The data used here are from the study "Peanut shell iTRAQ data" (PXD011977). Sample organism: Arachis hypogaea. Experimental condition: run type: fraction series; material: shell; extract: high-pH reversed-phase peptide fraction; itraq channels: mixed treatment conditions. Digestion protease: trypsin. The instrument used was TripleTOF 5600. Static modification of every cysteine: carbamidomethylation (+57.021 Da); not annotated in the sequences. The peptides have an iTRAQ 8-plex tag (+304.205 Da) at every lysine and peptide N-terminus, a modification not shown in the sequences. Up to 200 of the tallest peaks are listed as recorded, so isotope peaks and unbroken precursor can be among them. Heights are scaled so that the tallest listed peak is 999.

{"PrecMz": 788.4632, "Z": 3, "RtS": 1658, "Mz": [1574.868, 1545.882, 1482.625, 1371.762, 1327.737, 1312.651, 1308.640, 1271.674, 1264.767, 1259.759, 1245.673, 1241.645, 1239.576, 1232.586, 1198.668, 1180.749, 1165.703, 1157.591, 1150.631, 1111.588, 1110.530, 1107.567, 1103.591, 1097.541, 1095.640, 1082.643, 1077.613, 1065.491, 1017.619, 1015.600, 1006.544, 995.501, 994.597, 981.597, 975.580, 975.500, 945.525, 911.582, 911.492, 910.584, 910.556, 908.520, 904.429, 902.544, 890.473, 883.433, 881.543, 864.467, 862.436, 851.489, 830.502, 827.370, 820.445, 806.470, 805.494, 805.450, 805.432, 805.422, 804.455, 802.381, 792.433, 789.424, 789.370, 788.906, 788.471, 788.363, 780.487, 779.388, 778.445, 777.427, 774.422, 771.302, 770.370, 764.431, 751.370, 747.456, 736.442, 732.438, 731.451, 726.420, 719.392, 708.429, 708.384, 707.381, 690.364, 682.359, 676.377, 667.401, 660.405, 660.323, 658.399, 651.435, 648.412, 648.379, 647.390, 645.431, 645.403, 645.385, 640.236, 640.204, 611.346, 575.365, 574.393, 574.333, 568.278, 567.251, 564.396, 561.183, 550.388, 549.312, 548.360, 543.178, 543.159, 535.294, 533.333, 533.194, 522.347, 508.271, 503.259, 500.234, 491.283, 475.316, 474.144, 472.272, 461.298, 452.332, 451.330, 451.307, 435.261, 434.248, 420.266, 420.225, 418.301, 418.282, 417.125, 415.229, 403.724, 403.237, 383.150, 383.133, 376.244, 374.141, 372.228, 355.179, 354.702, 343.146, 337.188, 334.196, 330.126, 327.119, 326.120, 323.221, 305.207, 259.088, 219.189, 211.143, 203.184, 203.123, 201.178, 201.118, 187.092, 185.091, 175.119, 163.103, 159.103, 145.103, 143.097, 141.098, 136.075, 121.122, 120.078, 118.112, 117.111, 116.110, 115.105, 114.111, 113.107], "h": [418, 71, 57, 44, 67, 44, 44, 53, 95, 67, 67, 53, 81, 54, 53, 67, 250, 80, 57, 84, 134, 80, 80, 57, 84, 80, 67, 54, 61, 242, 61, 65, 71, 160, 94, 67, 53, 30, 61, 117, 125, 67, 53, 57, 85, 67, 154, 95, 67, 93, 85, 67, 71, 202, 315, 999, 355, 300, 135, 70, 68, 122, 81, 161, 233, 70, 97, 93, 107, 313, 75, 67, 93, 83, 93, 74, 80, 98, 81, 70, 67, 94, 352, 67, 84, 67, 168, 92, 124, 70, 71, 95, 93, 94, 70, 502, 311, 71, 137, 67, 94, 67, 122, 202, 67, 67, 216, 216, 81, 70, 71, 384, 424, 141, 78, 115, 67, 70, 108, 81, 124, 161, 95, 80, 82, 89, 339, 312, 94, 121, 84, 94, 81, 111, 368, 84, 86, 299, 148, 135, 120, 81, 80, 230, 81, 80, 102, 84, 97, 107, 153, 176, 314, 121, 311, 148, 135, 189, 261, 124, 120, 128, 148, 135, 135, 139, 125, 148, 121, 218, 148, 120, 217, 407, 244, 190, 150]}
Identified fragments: y2 +IK (564.396) | y3 +S (651.435) | y4 +E (780.487) | y6 +LT (994.597) | b1 +A (376.244) | b2 +V (475.316) | b3 +V (574.393) | b4 +A (645.431) | b7 +PPA (910.556) | b8 +A (981.597) | b9 +T (1082.643) | y14-NH3^2 (851.489) | b10-H2O (1165.703) | b11-H2O (1264.767) | precursor^3 (788.471) | reporter (113.107) | reporter (114.111) | reporter (115.105) | reporter (116.110) | reporter (117.111) | reporter (118.112) | reporter (121.122)
Proposed peptide: AVVAPPAATTVSLTESIK - 90%
Mods: only the fixed ones
Elemental formula: C92[13C]14H183N25[15N]2O32
Mass error: -10.8 ppm
Intensity explained: 17%
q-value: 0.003
Order taken from the database: P5-A7, T10-S12, L13-T14, I17-K18